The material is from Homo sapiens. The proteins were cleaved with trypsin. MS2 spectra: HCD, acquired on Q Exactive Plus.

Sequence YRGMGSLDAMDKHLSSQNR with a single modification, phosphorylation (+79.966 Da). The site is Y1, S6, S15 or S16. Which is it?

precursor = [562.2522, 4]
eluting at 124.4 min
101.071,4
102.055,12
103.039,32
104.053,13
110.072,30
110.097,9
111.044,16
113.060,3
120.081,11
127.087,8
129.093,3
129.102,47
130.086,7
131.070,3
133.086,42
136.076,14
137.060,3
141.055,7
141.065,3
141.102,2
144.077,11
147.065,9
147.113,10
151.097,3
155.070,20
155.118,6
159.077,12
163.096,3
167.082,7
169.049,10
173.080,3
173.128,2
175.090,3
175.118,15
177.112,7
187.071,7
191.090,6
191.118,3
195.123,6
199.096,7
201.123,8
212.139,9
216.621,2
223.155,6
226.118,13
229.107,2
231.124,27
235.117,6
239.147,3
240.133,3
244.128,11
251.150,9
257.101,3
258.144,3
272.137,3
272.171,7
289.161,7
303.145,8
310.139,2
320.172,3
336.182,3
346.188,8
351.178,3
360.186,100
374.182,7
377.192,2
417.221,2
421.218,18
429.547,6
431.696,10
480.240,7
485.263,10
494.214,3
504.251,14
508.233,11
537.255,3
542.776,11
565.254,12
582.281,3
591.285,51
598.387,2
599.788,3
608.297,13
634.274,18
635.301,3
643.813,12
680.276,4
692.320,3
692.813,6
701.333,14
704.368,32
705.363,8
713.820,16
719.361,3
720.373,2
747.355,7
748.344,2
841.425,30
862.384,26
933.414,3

The modified site is S6, giving YRGMGS[+79.9663]LDAMDKHLSSQNR. For b2 at 320.172, b4 at 508.233 and b5 at 565.254, S6 gives a match and placement on Y1 gives none. The evidence from y5 at 591.285, y6 at 704.368 and y7 at 841.425 fits S6 and not S15. Agreement with y5 at 591.285, y6 at 704.368 and y7 at 841.425 is found for S6 but not for S16.

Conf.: firm, 99%
Matched peaks: 175.118 y1 | 289.161 y2 | 417.221 y3 | 504.251 y4 | 591.285 y5 | 704.368 y6 | 841.425 y7 | 421.218 y7²⁺ | 485.263 y8²⁺ | 542.776 y9²⁺ | 608.297 y10²⁺ | 643.813 y11²⁺ | 429.547 y11³⁺ | 701.333 y12²⁺ | 320.172 b2 | 377.192 b3 | 508.233 b4 | 565.254 b5 | 272.137 y2-NH3 | 599.788 y10-NH3²⁺ | 635.301 y11-NH3²⁺ | 692.320 y12-H2O²⁺ | 692.813 y12-NH3²⁺ | 303.145 b2-NH3 | 634.274 b6-H3PO4 | 747.355 b7-H3PO4 | 374.182 b7-H3PO4²⁺ | 862.384 b8-H3PO4 | 431.696 b8-H3PO4²⁺ | 933.414 b9-H3PO4 | 480.240 a4 | 537.255 a5 | 101.071 imm Q | 104.053 imm M | 110.072 imm H | 136.076 imm Y